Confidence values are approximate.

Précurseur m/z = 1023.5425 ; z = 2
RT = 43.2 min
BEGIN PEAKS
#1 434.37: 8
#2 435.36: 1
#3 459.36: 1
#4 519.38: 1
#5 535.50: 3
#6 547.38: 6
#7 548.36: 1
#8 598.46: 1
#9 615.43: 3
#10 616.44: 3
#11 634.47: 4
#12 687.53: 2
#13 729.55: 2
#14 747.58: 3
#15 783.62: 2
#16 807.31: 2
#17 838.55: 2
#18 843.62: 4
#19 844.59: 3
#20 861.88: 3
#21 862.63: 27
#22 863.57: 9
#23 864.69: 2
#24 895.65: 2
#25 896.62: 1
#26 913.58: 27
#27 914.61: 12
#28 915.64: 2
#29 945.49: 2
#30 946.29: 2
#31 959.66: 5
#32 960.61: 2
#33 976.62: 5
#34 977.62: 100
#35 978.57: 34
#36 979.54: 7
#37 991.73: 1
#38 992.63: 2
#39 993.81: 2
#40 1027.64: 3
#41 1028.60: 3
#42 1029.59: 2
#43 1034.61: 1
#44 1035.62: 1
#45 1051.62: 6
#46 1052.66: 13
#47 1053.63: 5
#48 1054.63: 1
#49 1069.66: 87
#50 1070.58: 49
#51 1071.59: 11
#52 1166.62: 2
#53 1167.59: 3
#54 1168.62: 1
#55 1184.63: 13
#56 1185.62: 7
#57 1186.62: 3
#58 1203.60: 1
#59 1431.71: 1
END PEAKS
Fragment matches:
| m/z | ion |
|---|---|
| 615.43 | y5 |
| 843.62 | y7 +VE |
| 1069.66 | y9 +PE |
| 535.50 | y9 2+ |
| 1184.63 | y10 +D |
| 434.37 | b1 +[iTRAQ8plex]-E |
| 547.38 | b2 +L |
| 634.47 | b3 +S |
| 747.58 | b4 +L |
| 862.63 | b5 +D |
| 977.62 | b6 +D |
| 1051.62 | y9-H2O |
| 1052.66 | y9-NH3 |
| 1167.59 | y10-NH3 |
| 616.44 | b3-H2O |
| 729.55 | b4-H2O |
| 959.66 | b6-H2O |
| 435.36 | b1 isotope |
| 548.36 | b2 isotope |
| 863.57 | b5 isotope |
| 960.61 | b6-H2O isotope |
| 978.57 | b6 isotope |
| 1053.63 | y9-NH3 isotope |
| 1070.58 | y9 isotope |
| 1168.62 | y10-NH3 isotope |
Ranking:
- [iTRAQ8plex]-ELSLDDPEVEQVRGR	very high, 99%
Calculated monoisotopic mass: 2045.0696 Da
Precursor error: +0.4 ppm
Explained intensity: 77%
From protein: Alanyl-tRNA editing protein Aarsd1 (Aarsd1, Q5XI97)
Measured neutral mass: 2045.070 Da

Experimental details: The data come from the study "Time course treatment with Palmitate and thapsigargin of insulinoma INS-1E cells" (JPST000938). Sample from Rattus rattus. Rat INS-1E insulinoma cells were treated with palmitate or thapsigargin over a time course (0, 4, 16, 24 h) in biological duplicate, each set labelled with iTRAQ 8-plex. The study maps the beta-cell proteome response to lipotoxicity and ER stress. Recorded for this sample: material: INS-1E insulinoma cells; strain: INS-1E. Cleaved with trypsin. Recorded with CID fragmentation (instrument: LTQ Orbitrap Velos). MS2 resolution: low (0.5 m/z tolerance).